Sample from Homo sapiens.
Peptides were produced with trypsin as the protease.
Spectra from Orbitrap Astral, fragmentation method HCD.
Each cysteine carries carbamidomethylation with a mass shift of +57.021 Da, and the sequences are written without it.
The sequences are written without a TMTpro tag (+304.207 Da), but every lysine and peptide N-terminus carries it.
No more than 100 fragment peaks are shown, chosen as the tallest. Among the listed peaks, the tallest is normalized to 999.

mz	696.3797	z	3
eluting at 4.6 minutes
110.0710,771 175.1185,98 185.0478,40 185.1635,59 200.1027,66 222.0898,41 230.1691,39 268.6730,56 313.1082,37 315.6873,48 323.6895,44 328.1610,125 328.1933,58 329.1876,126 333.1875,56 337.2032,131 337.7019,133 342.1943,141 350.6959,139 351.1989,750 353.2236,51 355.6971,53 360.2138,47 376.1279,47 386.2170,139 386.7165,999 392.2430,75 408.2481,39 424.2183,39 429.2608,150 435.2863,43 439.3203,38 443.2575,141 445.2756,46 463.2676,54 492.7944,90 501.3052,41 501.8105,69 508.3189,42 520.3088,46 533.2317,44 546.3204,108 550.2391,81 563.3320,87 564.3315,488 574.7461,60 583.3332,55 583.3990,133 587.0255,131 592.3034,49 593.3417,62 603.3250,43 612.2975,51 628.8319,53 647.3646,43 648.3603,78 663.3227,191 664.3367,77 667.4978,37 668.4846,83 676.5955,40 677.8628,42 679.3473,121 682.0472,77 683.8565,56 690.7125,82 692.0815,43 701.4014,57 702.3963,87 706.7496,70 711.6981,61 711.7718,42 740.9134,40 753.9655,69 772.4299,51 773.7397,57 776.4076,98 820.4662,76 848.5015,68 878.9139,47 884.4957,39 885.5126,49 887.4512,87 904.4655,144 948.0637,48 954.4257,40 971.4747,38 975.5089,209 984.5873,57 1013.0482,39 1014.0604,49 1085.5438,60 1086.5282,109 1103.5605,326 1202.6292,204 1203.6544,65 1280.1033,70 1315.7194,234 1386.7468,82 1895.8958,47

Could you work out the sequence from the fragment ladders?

In neutral form, the 3+ precursor at m/z 696.3797 has a mass of 2086.117 Da.

The y ladder begins at 19.018 (water plus a proton) and is read from the C-terminus:
y1 175.1185: +156.1007 = R
y? 550.2391: +375.1206 = a gap of unknown composition
y? 663.3227: +113.0836 = L/I
y? 776.4076: +113.0849 = L/I
y? 904.4655: +128.0579 = Q
y? 975.5089: +71.0434 = A
y? 1103.5605: +128.0516 = Q
y? 1202.6292: +99.0687 = V
y? 1315.7194: +113.0902 = L/I
y? 1386.7468: +71.0274 = A
MH+ exceeds the last y ion by 700.38, corresponding to a gap of unknown composition

Start at 1.007 (a proton) and follow the b series from the N-terminus:
b1 392.2430: +391.2357 = S with the terminal +304.21
b3 564.3315: +172.0885 = a gap that may be A + T (this step gives no order)
b5 772.4299: +208.0984 = a gap that may be A + H (this step gives no order)
b6 885.5126: +113.0827 = L/I
b7 984.5873: +99.0747 = V

Joining the ladders at b 564.3315 and y 1386.7468: 137.05 = H

These singly charged ions give only part of the sequence: S[gap 172.0885]HALVQAQLL[gap 375.1206]R. L stands for leucine or isoleucine, which have the same mass.

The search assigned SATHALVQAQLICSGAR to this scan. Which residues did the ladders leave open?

172.0885: AT, 172.085 by calculation
375.1206: C(cam)SGA, 375.121 by calculation
Calculated mass 2086.128 Da; observed 2086.117 Da.

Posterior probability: 99%
Peak annotations: immonium H (110.07), y1 (175.12), QA internal (200.10), QAQ internal (328.16), b4-H2O++ (342.19), b4++ (351.20), CSGA internal (376.13), b5++ (386.72), b1 (392.24), a2 (435.29), b6++ (443.26), b2-H2O (445.28), b7++ (492.79), b3-H2O (546.32), y5 (550.24), b3 (564.33), b9-H2O++ (583.33), b10-H2O++ (647.36), y6 (663.32), parent-NH3+++ (690.71), b5 (772.43), y7 (776.41), b6 (885.51), y8-NH3 (887.45), y8 (904.47), y9 (975.51), b7 (984.59), y10-H2O (1085.54), y10-NH3 (1086.53), y10 (1103.56), y11 (1202.63), y12 (1315.72), y13 (1386.75)